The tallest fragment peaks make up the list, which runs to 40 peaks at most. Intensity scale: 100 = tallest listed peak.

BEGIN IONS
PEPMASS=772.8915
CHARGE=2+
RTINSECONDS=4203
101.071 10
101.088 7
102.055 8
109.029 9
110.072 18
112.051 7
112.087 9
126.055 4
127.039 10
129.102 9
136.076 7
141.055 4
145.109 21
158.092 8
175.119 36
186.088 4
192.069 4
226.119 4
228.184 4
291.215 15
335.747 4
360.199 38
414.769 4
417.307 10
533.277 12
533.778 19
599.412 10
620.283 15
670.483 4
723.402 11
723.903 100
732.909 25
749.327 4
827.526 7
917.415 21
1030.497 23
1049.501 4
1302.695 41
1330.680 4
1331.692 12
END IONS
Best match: [iTRAQ4plex]-K[iTRAQ4plex]IS[Phospho]VEMEGQR (very high)
Mods: an iTRAQ 4-plex tag on the N-terminus, an iTRAQ 4-plex tag on K1 and phosphorylation on S3; Theoretical neutral mass: 1543.7673 Da; Precursor mass error: +0.7 ppm; Species: Mus musculus; Residues the ladder does not order: I2-V4, M6-E7, G8-Q9
Assigned peaks:
* 101.071 = imm. Q
* 102.055 = imm. E
* 112.087 = imm. R-NH3
* 145.109 = intact tag
* 158.092 = y1-NH3
* 175.119 = y1
* 186.088 = GQ internal
* 360.199 = y3
* 417.307 = b1
* 599.412 = b3-H3PO4
* 620.283 = y5
* 723.903 = precursor-H3PO4++
* 749.327 = y6
* 827.526 = b5-H3PO4
* 917.415 = y8-H3PO4
* 1030.497 = y9-H3PO4

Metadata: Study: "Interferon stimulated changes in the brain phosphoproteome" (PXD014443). The sample originates from Mus musculus. Recorded for this sample: material: primary astrocytes; extract: singly phosphorylated peptides; fraction: 2. The peptides result from digestion with trypsin. Source instrument: Q Exactive.